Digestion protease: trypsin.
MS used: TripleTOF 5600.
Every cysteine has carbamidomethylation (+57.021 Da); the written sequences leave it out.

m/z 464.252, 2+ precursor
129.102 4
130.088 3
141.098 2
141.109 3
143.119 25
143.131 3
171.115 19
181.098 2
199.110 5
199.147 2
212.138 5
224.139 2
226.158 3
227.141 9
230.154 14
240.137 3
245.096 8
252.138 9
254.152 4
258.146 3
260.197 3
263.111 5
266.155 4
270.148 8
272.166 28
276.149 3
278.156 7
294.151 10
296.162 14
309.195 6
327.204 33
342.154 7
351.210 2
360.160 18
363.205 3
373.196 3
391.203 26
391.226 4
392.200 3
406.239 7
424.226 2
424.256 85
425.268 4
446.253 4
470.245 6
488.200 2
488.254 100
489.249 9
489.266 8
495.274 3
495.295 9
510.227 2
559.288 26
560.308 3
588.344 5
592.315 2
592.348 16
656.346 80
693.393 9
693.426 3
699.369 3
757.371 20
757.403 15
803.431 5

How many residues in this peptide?
The peptide is 9 residues long.

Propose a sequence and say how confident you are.
AVTPAPPM(ox)K
How sure: confident
Other possibilities: none

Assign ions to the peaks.
- 294.151: y2
- 391.203: y3
- 488.254: y4
- 559.288: y5
- 656.346: y6
- 757.403: y7
- 171.115: b2
- 272.166: b3
- 129.102: y1-H2O
- 130.088: y1-NH3
- 230.154: y2-CH4SO
- 327.204: y3-CH4SO
- 373.196: y3-H2O
- 424.256: y4-CH4SO
- 470.245: y4-H2O
- 495.295: y5-CH4SO
- 592.348: y6-CH4SO
- 254.152: b3-H2O
- 351.210: b4-H2O
- 143.119: a2
- 181.098: TP-H2O internal
- 199.110: TP internal
- 245.096: PM(ox) internal
- 252.138: TPA-H2O internal
- 270.148: TPA internal
- 342.154: PPM(ox) internal
- 363.205: PAPP internal

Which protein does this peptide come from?
NADH dehydrogenase [ubiquinone] 1 alpha subcomplex subunit 7 (Ndufa7, Q9Z1P6), residues 94 to 102.

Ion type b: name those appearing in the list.
b2 and b3.

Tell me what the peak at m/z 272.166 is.
The identity of the m/z 272.166 peak is b3: the first 3 residues (AVT), charge 1+.